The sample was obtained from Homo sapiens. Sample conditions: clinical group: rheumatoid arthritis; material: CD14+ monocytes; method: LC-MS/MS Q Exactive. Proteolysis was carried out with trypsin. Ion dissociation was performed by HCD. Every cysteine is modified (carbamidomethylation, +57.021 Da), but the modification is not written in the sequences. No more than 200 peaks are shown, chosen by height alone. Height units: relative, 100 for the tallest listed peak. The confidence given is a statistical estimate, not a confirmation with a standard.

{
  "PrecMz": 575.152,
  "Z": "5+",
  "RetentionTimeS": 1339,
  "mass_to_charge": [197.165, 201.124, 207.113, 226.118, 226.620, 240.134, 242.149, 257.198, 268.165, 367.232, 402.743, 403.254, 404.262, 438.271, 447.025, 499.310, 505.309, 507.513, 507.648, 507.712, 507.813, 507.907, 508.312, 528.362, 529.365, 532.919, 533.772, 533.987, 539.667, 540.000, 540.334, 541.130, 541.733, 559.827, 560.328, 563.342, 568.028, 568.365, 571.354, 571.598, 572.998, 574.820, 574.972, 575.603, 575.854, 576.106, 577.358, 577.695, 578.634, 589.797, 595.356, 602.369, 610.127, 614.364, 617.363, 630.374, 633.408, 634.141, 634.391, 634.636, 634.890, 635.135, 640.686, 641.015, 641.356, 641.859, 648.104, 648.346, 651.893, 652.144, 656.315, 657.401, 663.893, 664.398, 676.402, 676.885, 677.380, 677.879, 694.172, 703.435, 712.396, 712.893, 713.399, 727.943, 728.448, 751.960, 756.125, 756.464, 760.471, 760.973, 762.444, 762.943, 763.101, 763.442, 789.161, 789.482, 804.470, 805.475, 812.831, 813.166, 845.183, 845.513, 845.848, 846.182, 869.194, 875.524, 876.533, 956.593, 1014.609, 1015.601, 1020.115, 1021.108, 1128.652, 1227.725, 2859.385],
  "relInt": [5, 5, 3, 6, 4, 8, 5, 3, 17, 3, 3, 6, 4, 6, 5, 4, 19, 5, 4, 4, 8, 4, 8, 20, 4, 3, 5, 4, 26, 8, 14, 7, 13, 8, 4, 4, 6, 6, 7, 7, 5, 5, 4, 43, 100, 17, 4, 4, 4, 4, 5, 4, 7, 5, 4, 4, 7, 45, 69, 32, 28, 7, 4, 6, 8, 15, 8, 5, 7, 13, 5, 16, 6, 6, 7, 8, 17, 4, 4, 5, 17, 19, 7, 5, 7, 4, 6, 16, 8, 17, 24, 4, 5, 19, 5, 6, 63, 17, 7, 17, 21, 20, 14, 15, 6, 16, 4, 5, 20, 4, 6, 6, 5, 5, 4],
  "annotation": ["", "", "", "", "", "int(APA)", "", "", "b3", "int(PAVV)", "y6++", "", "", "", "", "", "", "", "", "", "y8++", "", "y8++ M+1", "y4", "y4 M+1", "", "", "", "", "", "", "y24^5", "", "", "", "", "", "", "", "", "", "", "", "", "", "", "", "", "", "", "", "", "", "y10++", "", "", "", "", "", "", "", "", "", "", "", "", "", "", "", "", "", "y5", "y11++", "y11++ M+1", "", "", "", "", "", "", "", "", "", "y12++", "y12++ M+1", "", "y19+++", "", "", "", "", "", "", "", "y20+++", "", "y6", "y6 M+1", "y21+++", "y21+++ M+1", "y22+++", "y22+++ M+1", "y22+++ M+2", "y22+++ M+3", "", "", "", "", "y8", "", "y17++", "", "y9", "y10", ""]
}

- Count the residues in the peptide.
  Residue count: 26.

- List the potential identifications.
  VAPAPAVVKKQEAKKVVNPLFEKRPK
Confidence in the match: 99%
Also possible: none in contention